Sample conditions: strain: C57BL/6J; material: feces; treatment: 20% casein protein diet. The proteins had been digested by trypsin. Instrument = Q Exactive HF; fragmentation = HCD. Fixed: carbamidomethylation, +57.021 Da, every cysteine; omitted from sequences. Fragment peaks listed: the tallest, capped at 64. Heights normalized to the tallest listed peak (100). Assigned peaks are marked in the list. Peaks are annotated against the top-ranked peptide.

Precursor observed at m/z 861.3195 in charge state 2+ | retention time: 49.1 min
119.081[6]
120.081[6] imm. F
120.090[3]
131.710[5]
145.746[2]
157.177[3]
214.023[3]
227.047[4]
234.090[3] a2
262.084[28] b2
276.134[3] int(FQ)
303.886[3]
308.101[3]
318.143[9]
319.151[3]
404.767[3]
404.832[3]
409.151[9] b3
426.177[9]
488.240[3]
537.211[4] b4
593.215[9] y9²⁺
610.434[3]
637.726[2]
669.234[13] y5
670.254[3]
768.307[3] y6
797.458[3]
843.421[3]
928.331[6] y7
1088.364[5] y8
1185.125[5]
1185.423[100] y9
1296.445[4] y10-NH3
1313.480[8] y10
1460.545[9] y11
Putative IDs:
1. TCFQPCCVSSCCR | 0.99
Chemical formula: C65H104N22O23S5 | Calculated mass: 1720.6248 Da | Cleavages seen: 7 of 12 | Observed mass: 1720.624 Da